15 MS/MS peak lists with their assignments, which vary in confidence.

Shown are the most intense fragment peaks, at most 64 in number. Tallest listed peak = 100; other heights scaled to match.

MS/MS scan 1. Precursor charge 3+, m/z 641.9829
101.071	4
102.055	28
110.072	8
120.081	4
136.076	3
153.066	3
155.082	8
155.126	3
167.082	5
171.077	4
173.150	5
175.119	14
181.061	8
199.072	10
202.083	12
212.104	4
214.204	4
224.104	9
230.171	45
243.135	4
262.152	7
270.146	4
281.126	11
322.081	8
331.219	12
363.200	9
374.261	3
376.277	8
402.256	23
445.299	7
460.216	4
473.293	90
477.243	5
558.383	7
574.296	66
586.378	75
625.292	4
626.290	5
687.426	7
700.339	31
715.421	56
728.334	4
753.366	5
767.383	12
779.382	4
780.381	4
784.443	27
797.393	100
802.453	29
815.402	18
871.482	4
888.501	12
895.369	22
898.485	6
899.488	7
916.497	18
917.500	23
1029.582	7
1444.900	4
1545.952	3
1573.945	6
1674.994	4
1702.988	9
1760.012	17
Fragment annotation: immonium E at 102.06, int. PG at 155.08, y1 at 175.12, int. SN at 202.08, int. PN at 212.10, tag ion at 230.17, int. LE at 243.14, y2 at 262.15, int. PGS[Phospho] at 322.08, b1 at 331.22, y3 at 363.20, a2 at 374.26, b2 at 402.26, a3 at 445.30, y4-17 at 460.22, b3 at 473.29, y4 at 477.24, a4 at 558.38, y5 at 574.30, b4 at 586.38, a5 at 687.43, y7-98 at 700.34, b5 at 715.42, b6-18 at 784.44, y8-98 at 797.39, b6 at 802.45, a7 at 888.50, y8 at 895.37, b7-18 at 898.49, b7 at 916.50, b8 at 1029.58
Interpretation: [TMT6plex]-TAALESNLPGS[Phospho]PNTSR, probability 0.99
Bond coverage: 13 of 15
From protein: 1-phosphatidylinositol 4,5-bisphosphate phosphodiesterase eta-1 (PLCH1, Q4KWH8)
Location: 1297-1312
Order not shown by the fragments: P9-S11

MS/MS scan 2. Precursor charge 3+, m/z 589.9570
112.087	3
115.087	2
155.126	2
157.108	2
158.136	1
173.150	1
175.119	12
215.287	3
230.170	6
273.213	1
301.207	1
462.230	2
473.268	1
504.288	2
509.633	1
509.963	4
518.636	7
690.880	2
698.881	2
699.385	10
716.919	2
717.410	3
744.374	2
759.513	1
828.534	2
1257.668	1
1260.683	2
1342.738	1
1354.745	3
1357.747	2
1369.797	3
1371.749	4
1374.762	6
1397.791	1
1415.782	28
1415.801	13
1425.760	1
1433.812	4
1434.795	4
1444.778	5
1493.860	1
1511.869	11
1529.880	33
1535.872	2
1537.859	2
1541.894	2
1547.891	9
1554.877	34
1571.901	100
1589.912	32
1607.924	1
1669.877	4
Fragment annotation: immonium R-17 at 112.09, y1-18 at 157.11, y1 at 175.12, tag ion at 230.17, a1 at 273.21, b1 at 301.21, y4 at 462.23, y7-98 at 744.37, b3 at 759.51, b4-98 at 828.53
Interpretation: [TMT6plex]-ATK[TMT6plex]S[Phospho]GS[Phospho]RGTER, probability 0.85
Bond coverage: 4 of 10
From protein: Scaffold attachment factor B1 (SAFB, Q15424)
Location: 552-562
Order not shown by the fragments: T2-K3, S4-R7, G8-E10

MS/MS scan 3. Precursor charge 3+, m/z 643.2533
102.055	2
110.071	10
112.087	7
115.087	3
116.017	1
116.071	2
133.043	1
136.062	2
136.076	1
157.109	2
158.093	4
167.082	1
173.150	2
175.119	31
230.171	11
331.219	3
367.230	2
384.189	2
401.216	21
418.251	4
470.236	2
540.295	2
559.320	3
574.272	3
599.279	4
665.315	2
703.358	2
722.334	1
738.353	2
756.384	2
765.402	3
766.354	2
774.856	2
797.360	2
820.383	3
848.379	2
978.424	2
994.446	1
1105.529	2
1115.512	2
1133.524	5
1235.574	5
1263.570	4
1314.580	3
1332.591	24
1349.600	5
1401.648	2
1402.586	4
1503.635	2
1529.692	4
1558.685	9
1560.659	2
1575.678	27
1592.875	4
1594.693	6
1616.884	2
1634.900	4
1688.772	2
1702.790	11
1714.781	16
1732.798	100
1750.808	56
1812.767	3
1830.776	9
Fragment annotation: immonium E at 102.06, immonium R-17 at 112.09, immonium C(cam) at 133.04, y1-18 at 157.11, y1-17 at 158.09, y1 at 175.12, tag ion at 230.17, b1 at 331.22, y3-17 at 384.19, y3 at 401.22, b2 at 418.25, y4-98 at 470.24, y5-98 at 599.28, b4 at 665.32, b5 at 722.33, b7-98 at 848.38, b9-98 at 1133.52
Interpretation: [TMT6plex]-TSC[Carbamidomethyl]SGS[Phospho]GERES[Phospho]PER, probability 0.98
Bond coverage: 6 of 13
From protein: tRNA endonuclease ANKZF1 (ANKZF1, Q9H8Y5)
Location: 46-59
Order not shown by the fragments: C3-S4, S6-S11, P12-E13

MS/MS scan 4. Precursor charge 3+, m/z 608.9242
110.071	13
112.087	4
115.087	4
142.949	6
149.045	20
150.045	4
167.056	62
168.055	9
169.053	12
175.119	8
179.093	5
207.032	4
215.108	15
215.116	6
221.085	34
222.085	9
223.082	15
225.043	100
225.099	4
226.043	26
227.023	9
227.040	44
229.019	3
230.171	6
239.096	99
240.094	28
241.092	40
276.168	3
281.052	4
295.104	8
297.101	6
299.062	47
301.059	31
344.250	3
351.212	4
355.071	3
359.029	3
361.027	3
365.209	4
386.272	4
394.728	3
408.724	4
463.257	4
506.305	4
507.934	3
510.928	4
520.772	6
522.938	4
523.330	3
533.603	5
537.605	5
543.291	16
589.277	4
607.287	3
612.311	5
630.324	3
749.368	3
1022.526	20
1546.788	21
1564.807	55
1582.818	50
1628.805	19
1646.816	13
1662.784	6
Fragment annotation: immonium H at 110.07, immonium R-17 at 112.09, y1 at 175.12, tag ion at 230.17, y2 at 276.17, b4-98^2 at 365.21, b1 at 386.27, b5-98^2 at 408.72, b2-17 at 506.31, b2 at 523.33, y5-64 at 543.29, y5-18 at 589.28, y5 at 607.29
Interpretation: [TMT6plex]-RHS[Phospho]HSHS[Phospho]PM[Oxidation]STR, probability 0.50 / [TMT6plex]-RHS[Phospho]HSHSPM[Oxidation]S[Phospho]TR, probability 0.20 / [TMT6plex]-RHSHS[Phospho]HS[Phospho]PM[Oxidation]STR, probability 0.05

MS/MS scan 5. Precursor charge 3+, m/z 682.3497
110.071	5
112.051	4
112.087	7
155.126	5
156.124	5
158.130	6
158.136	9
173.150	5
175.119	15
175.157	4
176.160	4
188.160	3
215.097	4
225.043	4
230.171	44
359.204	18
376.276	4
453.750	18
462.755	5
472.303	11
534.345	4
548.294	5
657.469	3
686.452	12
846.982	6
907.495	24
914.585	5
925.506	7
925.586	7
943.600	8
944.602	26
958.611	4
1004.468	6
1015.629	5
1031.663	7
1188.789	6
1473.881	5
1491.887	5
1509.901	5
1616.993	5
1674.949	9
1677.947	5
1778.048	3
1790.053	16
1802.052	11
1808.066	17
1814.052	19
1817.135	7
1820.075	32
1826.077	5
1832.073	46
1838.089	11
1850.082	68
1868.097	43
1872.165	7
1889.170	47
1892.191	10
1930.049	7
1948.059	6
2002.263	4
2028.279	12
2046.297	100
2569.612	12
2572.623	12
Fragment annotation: immonium R-17 at 112.09, y1 at 175.12, tag ion at 230.17, y3 at 359.20, y8-98^2 at 453.75, b5-98^2 at 472.30, b5-98 at 943.60, y8 at 1004.47
Interpretation: [TMT6plex]-VK[TMT6plex]SST[Phospho]PPRQS[Phospho]PSR, probability 0.45 / [TMT6plex]-VK[TMT6plex]S[Phospho]STPPRQS[Phospho]PSR, probability 0.25 / [TMT6plex]-VK[TMT6plex]SS[Phospho]TPPRQS[Phospho]PSR, probability 0.20
From protein: Serine/arginine repetitive matrix protein 2 (SRRM2, Q9UQ35)
Location: 899-911

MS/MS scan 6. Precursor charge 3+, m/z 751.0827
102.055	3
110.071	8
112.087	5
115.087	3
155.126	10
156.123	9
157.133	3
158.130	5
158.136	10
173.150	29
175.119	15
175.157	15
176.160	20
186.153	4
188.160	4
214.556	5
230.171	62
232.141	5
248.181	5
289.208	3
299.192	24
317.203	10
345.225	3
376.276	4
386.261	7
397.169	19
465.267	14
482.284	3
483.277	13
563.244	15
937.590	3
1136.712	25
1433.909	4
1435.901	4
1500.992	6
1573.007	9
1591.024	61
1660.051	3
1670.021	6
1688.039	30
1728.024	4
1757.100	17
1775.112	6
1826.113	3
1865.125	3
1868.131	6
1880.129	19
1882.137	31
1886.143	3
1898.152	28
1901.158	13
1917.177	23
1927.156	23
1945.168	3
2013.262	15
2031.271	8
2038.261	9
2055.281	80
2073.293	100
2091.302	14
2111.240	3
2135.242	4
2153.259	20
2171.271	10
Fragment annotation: immonium H at 110.07, immonium R-17 at 112.09, y1 at 175.12, tag ion at 230.17, y2 at 232.14, y3 at 345.23, b1 at 397.17, y4 at 482.28, b3-98 at 563.24, y8 at 1136.71, y10-18 at 1573.01, y10 at 1591.02, y11-98 at 1660.05, y12-98 at 1757.10
Interpretation: [TMT6plex]-S[Phospho]PS[Phospho]PK[TMT6plex]PTK[TMT6plex]VHIGR, probability 0.85 / [TMT6plex]-S[Phospho]PSPK[TMT6plex]PT[Phospho]K[TMT6plex]VHIGR, probability 0.10
Bond coverage: 7 of 12
From protein: RNA-binding protein with serine-rich domain 1 (RNPS1, Q15287)
Location: 155-167
Order not shown by the fragments: P2-S3, P4-K5, P6-V9

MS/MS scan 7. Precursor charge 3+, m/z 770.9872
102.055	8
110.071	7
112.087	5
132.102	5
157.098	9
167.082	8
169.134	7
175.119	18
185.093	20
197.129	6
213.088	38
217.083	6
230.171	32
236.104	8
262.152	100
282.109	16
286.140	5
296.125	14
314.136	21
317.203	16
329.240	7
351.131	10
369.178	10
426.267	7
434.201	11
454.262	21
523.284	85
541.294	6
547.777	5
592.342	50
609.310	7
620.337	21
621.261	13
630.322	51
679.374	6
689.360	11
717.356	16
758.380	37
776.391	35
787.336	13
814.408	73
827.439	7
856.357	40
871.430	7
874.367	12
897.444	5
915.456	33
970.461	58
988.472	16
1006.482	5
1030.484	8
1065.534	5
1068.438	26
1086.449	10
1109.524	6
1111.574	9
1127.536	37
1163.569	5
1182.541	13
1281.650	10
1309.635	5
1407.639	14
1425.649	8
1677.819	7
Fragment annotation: immonium H at 110.07, immonium R-17 at 112.09, int. VG at 157.10, int. PS-18 at 167.08, int. PV-28 at 169.13, y1 at 175.12, int. PS at 185.09, int. PV at 197.13, int. PD at 213.09, int. DT at 217.08, tag ion at 230.17, y2 at 262.15, int. TPS at 286.14, int. PDT-18 at 296.13, int. PDT at 314.14, b1 at 317.20, int. PVGD at 369.18, a2 at 426.27, y4 at 434.20, b2 at 454.26, b3-98 at 523.28, b4-98 at 620.34, b3 at 621.26, y6 at 630.32, y7 at 717.36, b5-18 at 787.34, y8 at 814.41, b6-98 at 874.37, y9-18 at 897.44, y9 at 915.46, y10 at 1030.48, b8-98 at 1086.45, y11-18 at 1109.52, y11 at 1127.54
Interpretation: [TMT6plex]-SHS[Phospho]PSS[Phospho]PDPDTPSPVGDSR, probability 0.55 / [TMT6plex]-SHS[Phospho]PS[Phospho]SPDPDTPSPVGDSR, probability 0.40
From protein: Stromal interaction molecule 1 (STIM1, Q13586)
Location: 616-634

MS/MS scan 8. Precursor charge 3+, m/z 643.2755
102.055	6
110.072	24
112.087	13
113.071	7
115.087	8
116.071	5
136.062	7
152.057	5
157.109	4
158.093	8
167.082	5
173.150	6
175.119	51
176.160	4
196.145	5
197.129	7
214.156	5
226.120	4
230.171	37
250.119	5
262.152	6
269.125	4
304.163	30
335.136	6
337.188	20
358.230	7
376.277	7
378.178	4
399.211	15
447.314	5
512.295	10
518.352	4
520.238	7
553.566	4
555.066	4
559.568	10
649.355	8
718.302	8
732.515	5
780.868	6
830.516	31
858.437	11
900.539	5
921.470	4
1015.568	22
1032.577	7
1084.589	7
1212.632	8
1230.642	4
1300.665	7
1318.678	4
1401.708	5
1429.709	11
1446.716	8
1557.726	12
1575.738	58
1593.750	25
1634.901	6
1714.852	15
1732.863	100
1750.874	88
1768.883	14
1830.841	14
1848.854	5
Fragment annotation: immonium E at 102.06, immonium R-17 at 112.09, y1-18 at 157.11, y1-17 at 158.09, y1 at 175.12, tag ion at 230.17, y2 at 304.16, b1 at 358.23, y4 at 520.24, y6-98 at 718.30, b3 at 830.52
Interpretation: [TMT6plex]-QK[TMT6plex]DS[Phospho]DS[Phospho]ESEER, probability 0.75 / [TMT6plex]-QK[TMT6plex]DS[Phospho]DSES[Phospho]EER, probability 0.20 / [TMT6plex]-QK[TMT6plex]DSDS[Phospho]ES[Phospho]EER, probability 0.05
From protein: Protein IWS1 homolog (IWS1, Q96ST2)
Location: 90-100

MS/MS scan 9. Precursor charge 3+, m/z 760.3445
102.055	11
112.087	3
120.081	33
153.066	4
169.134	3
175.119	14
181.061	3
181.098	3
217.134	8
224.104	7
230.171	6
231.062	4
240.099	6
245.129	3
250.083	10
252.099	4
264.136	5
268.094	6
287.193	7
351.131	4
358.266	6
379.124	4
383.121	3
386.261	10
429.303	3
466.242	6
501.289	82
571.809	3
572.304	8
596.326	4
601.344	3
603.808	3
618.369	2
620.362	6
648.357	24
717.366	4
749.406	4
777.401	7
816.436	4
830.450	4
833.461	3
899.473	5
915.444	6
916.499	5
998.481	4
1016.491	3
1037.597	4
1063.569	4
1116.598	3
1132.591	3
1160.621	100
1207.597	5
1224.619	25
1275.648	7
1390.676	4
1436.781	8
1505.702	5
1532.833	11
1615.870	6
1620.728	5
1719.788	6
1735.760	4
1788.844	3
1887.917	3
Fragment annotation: immonium R-17 at 112.09, immonium F at 120.08, y1 at 175.12, tag ion at 230.17, y4 at 466.24, y7 at 1037.60, y12 at 1532.83, y13-98 at 1615.87
Interpretation: [Acetyl]-S[Phospho]SAPTT[Phospho]PPSVDK[TMT6plex]VDGFSR, probability 0.30 / [Acetyl]-SS[Phospho]APTT[Phospho]PPSVDK[TMT6plex]VDGFSR, probability 0.20 / [Acetyl]-S[Phospho]S[Phospho]APTTPPSVDK[TMT6plex]VDGFSR, probability 0.15 / [Acetyl]-SSAPT[Phospho]T[Phospho]PPSVDK[TMT6plex]VDGFSR, probability 0.10
From protein: Serine/threonine-protein phosphatase 2A 56 kDa regulatory subunit epsilon isoform (PPP2R5E, Q16537)
Location: 2-19

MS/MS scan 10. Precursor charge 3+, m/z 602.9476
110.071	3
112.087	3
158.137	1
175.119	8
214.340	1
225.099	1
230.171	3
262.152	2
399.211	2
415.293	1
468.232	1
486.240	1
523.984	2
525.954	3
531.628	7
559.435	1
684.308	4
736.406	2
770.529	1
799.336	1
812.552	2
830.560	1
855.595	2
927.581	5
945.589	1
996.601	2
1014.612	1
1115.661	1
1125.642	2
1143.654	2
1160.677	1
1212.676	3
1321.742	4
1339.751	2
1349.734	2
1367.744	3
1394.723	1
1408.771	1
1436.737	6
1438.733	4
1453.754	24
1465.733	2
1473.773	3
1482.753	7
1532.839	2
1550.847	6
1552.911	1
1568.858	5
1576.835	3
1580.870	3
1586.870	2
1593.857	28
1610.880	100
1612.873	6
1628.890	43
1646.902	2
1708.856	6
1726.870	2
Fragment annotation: immonium H at 110.07, immonium R-17 at 112.09, y1 at 175.12, tag ion at 230.17, y2 at 262.15, y3 at 399.21, y4-98 at 468.23, a1 at 559.44, y6-98 at 684.31, b2-18 at 736.41, y7-98 at 799.34, b3-98 at 812.55, b4-98 at 927.58, b5-98 at 1014.61, b6-98 at 1143.65
Interpretation: [TMT6plex]-K[TMT6plex]S[Phospho]RDSES[Phospho]HSR, probability 0.75 / [TMT6plex]-K[TMT6plex]S[Phospho]RDS[Phospho]ESHSR, probability 0.10
From protein: Scaffold attachment factor B1 (SAFB, Q15424)
Location: 613-622

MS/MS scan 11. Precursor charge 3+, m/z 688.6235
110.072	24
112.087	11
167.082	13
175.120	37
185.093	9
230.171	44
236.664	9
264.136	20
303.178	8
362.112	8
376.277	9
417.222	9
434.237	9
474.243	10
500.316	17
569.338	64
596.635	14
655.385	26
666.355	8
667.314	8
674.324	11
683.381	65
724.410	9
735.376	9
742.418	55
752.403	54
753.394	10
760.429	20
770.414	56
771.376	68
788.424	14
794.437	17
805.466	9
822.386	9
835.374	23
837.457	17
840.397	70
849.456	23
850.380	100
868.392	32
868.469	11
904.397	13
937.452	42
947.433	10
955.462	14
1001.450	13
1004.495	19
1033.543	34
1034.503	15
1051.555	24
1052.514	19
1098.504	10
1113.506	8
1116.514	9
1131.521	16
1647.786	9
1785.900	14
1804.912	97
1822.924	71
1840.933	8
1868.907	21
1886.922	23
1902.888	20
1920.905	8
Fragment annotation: immonium R-17 at 112.09, y1 at 175.12, tag ion at 230.17, y2 at 303.18, int. PPS[Phospho] at 362.11, y3 at 417.22, b6-98^2 at 434.24, b2 at 500.32, b3-98 at 569.34, b3 at 667.31, y6-64 at 674.32, b4-98 at 683.38, b5-98 at 770.41, y7-64 at 771.38, y7 at 835.37, a5 at 840.40, b5-18 at 850.38, b5 at 868.39, y8-98 at 904.40, b6-18 at 947.43, y9-98 at 1001.45, y10-98 at 1098.50, b8-98 at 1131.52
Interpretation: [TMT6plex]-RNS[Phospho]NSPPS[Phospho]PSSM[Oxidation]NQR, probability 0.85 / [TMT6plex]-RNS[Phospho]NSPPSPS[Phospho]SM[Oxidation]NQR, probability 0.05 / [TMT6plex]-RNS[Phospho]NSPPSPSS[Phospho]M[Oxidation]NQR, probability 0.05
Bond coverage: 7 of 14
From protein: Interferon regulatory factor 2-binding protein 2 (IRF2BP2, Q7Z5L9)
Location: 453-467
Order not shown by the fragments: R1-N2, N4-S5, P6-S8, P9-M12

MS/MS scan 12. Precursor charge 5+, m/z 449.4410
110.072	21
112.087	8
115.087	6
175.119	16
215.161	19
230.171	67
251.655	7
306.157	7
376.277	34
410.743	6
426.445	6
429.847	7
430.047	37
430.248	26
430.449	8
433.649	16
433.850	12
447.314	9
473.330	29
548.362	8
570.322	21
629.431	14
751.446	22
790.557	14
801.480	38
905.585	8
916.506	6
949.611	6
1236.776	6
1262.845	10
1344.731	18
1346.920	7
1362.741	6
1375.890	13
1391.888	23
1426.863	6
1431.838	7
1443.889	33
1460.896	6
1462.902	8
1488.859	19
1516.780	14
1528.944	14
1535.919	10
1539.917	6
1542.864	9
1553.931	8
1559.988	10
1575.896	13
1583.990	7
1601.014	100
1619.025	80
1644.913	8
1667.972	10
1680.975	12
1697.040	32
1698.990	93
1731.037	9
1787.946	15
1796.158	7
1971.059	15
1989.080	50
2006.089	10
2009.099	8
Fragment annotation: immonium R-17 at 112.09, tag ion at 230.17, y1 at 376.28, precursor-98^5 at 429.85, y2 at 473.33, b3-18 at 570.32, y3 at 629.43, y5 at 801.48, y6 at 916.51, b9-98 at 1344.73, y9 at 1431.84, y10 at 1488.86, b11-98 at 1516.78, y12-98 at 1644.91
Interpretation: [TMT6plex]-RDSS[Phospho]GGTK[TMT6plex]DGDRPK[TMT6plex], probability 0.50 / [TMT6plex]-RDS[Phospho]SGGTK[TMT6plex]DGDRPK[TMT6plex], probability 0.45
From protein: 5'-AMP-activated protein kinase subunit beta-1 (PRKAB1, Q9Y478)
Location: 22-35

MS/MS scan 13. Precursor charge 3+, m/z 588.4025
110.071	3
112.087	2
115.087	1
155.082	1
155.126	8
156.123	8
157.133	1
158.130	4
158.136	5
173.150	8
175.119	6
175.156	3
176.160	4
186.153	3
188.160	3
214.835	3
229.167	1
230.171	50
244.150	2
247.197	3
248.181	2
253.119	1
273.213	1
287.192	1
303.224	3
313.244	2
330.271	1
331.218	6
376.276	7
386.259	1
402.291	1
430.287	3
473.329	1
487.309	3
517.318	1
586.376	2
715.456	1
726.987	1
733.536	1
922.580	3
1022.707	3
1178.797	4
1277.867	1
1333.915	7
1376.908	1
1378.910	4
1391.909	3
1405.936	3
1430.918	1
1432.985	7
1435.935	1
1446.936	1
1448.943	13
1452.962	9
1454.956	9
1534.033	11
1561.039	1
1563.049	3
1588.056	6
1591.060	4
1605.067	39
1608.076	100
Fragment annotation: tag ion at 230.17, a1 at 303.22, b1 at 331.22, y1 at 376.28, a2 at 402.29, b2 at 430.29, b3 at 487.31, b4 at 586.38, y2 at 733.54, y6 at 1333.92, y7 at 1432.99
Interpretation: [TMT6plex]-TVGVSK[TMT6plex]K[TMT6plex]K[TMT6plex], probability 0.90
Bond coverage: 6 of 7
From protein: Small ribosomal subunit protein uS13 (RPS18, P62269)
Location: 145-152
Order not shown by the fragments: S5-K6

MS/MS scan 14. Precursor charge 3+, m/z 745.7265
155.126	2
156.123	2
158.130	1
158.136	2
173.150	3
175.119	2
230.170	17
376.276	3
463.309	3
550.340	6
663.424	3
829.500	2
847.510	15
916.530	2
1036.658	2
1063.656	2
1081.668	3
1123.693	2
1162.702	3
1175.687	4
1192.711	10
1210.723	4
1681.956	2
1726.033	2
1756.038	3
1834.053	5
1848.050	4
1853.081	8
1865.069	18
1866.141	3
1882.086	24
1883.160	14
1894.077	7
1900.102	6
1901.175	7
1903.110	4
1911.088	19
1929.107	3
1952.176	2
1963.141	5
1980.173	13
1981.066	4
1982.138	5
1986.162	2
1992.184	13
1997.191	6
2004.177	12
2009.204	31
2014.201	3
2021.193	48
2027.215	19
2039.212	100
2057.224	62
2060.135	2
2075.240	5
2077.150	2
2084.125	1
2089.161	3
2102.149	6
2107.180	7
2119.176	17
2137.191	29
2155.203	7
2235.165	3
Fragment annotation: tag ion at 230.17, y1 at 376.28, b5 at 829.50, b6 at 916.53, precursor at 2235.17
Interpretation: [TMT6plex]-IEIFPSRM[Oxidation]AQT[Phospho]IM[Oxidation]K[TMT6plex], probability 0.55

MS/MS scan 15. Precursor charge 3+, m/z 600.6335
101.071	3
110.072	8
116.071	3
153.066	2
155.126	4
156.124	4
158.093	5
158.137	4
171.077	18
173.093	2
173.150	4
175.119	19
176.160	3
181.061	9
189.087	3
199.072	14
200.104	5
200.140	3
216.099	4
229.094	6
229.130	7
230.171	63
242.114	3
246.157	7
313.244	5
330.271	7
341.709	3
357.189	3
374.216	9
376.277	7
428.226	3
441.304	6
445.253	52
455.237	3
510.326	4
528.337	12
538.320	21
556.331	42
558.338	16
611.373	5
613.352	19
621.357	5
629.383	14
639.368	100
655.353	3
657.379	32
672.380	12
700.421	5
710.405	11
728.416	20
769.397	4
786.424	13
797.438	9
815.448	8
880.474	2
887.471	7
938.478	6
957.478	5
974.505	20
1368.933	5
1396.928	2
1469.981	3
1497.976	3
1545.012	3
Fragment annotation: immonium Q at 101.07, y1-17 at 158.09, int. ST-18 at 171.08, int. TA at 173.09, y1 at 175.12, int. ST at 189.09, b2-98 at 199.07, int. AQ at 200.10, int. TN at 216.10, int. NN at 229.09, y2-17 at 229.13, tag ion at 230.17, y2 at 246.16, y3-17 at 357.19, y3 at 374.22, y4-17 at 428.23, y4 at 445.25, b3-98 at 556.33, y5 at 558.34, y6-17 at 655.35, b4-98 at 657.38, y6 at 672.38, b5-98 at 728.42, y7-17 at 769.40, y7 at 786.42, b6-98 at 815.45, y8 at 887.47, y9-17 at 957.48, y9 at 974.51
Interpretation: [Acetyl]-SS[Phospho]K[TMT6plex]TASTNNIAQAR, probability 0.65 / [Acetyl]-S[Phospho]SK[TMT6plex]TASTNNIAQAR, probability 0.25 / [Acetyl]-SSK[TMT6plex]T[Phospho]ASTNNIAQAR, probability 0.05
From protein: Guanine nucleotide-binding protein G(I)/G(S)/G(O) subunit gamma-12 (GNG12, Q9UBI6)
Location: 2-15

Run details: This one is from Homo sapiens. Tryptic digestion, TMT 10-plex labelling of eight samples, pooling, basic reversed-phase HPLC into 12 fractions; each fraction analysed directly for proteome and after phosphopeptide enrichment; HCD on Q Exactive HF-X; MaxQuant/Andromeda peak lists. Cleavage enzyme: trypsin. The mass spectrometer was Q Exactive HF-X. The peak lists were processed by MaxQuant, which moves fragments of known charge to their 1+ m/z.